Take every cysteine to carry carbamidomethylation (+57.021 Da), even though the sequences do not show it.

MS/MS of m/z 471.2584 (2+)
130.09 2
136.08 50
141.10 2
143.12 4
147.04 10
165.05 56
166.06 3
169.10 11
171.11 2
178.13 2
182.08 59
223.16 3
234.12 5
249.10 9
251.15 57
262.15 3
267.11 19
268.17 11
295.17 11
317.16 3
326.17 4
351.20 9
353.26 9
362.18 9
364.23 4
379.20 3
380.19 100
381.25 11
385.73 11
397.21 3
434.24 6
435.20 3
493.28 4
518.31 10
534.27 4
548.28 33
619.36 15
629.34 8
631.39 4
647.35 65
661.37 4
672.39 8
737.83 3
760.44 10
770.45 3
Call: AKQGYVIY
ID confidence: uncertain, 40%
Alternative assignments: none
Measured neutral mass: 940.502 Da
Explained peaks: 647.35 (b(6)) | 182.08 (y(1)) | 136.08 (Imm-Y) | 548.28 (b(5)) | 619.36 (a(6)) | 295.17 (y(2)) | 760.44 (b(7)) | 629.34 (b(6)-H2O)

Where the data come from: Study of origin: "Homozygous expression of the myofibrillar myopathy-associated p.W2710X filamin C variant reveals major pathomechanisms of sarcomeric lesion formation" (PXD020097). The sample was prepared from Mus musculus. Recorded for this sample: material: soleus muscle fiber sarcoplasm, laser-microdissected; extract: tryptic digest. enzyme=trypsin. The spectra were recorded on Q Exactive.